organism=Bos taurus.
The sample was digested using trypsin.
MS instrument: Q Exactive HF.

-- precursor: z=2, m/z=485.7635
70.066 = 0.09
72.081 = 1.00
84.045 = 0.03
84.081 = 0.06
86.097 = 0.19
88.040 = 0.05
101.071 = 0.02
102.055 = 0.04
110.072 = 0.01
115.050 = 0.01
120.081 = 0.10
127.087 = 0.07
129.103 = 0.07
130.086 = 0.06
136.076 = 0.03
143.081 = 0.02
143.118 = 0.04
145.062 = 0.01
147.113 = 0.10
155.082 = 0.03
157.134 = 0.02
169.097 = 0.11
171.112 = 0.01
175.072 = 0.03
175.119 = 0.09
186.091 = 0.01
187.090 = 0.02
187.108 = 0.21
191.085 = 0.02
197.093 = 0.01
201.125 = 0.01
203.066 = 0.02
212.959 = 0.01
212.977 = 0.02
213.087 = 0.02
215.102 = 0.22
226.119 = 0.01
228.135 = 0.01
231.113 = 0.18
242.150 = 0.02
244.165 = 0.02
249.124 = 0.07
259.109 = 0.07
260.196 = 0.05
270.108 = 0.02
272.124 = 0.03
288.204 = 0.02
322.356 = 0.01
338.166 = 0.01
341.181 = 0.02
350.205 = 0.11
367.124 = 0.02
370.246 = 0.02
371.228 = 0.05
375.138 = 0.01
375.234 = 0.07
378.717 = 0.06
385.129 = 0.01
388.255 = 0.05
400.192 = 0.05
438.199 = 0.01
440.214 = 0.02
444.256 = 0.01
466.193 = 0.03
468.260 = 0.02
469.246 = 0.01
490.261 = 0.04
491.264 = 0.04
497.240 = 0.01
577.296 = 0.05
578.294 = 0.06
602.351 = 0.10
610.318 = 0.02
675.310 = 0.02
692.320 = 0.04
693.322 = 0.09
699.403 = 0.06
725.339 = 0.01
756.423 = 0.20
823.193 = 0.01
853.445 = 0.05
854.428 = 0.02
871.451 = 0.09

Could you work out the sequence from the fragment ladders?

The precursor at m/z 485.7635, charge 2+, has a neutral mass of 969.512 Da.

Start at 19.018 (water plus a proton) and follow the y series from the C-terminus:
y1 147.113: +128.095 = K
y2 260.196: +113.083 = L/I
y3 388.255: +128.059 = Q
y5 602.351: +214.096 = a gap that fits D + V (order open)
y6 699.403: +97.052 = P
y7 756.423: +57.020 = G
y8 871.451: +115.028 = D
Intact peptide (MH+) less the final y ion: 99.07 = V

b series (read from the N-terminus; start 1.007, a proton):
b2 215.102: +214.095 = a gap that fits D + V (order open)
b3 272.124: +57.022 = G

So far the sequence reads VDGP<gap 214.096>QLK, with masses in place of the unread parts. Any L could be I.

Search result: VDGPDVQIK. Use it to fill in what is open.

214.096 Da is DV, whose residues add up to 214.095.
Its calculated mass is 969.513 Da, and the precursor gives 969.512.

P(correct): 0.99
Peak annotations:
m/z 147.113: y(1)
m/z 260.196: y(2)
m/z 388.255: y(3)
m/z 244.165: y(4)^2
m/z 602.351: y(5)
m/z 699.403: y(6)
m/z 350.205: y(6)^2
m/z 756.423: y(7)
m/z 378.717: y(7)^2
m/z 871.451: y(8)
m/z 215.102: b(2)
m/z 272.124: b(3)
m/z 129.103: y(1)-18
m/z 130.086: y(1)-17
m/z 370.246: y(3)-18
m/z 371.228: y(3)-17
m/z 853.445: y(8)-18
m/z 854.428: y(8)-17
m/z 197.093: b(2)-18
m/z 466.193: b(5)-18
m/z 693.322: b(7)-18
m/z 187.108: a(2)
m/z 127.087: internal GP-28
m/z 155.082: internal GP
m/z 213.087: internal PD
m/z 228.135: internal VQ
m/z 242.150: internal QI
m/z 270.108: internal DGP
m/z 440.214: internal PDVQ
m/z 70.066: imm. P
m/z 72.081: imm. V
m/z 84.045: imm. Q-17
m/z 84.081: imm. K-17
m/z 86.097: imm. L/I
m/z 88.040: imm. D
m/z 101.071: imm. Q